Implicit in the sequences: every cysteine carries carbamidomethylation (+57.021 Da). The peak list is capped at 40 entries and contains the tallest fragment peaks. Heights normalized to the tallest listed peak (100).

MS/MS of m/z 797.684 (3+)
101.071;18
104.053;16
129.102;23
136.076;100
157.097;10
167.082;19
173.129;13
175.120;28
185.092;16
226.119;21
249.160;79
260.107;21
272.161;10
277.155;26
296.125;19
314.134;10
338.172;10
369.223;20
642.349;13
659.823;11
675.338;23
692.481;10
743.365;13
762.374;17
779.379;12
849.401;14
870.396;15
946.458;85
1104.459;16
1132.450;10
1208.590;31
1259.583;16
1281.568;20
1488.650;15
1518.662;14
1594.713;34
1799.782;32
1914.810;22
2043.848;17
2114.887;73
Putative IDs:
  YLAEDSNMSVPSEPSSPQSSTR with a sodium ion in place of a proton (+21.982 Da); the site is not settled | weak, 40%
Measured neutral mass: 2390.030 Da
Peaks accounted for: {"175.12": "y1", "675.34": "y6", "338.17": "y6++", "762.37": "y7", "849.40": "y8", "946.46": "y9", "1259.58": "y12", "1914.81": "y18", "2043.85": "y19", "2114.89": "y20", "277.16": "b2", "1132.45": "b10", "249.16": "a2", "1104.46": "a10", "157.10": "int PS-CO", "167.08": "int PS-H2O", "185.09": "int PS", "226.12": "int PQ", "296.13": "int PSE-H2O", "314.13": "int PSE", "101.07": "immonium Q", "104.05": "immonium M", "136.08": "immonium Y"}

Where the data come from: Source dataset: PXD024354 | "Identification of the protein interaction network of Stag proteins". Material from Homo sapiens was analysed. Conditions of this sample: strain: HCT116 RAD21-mAID-mClover OsTIR1; material: chromatin-bound protein immunoprecipitate. Proteins were proteolysed with trypsin. Instrument: Q Exactive. Fragment m/z values are singly charged equivalents where a charge could be assigned, and as recorded otherwise.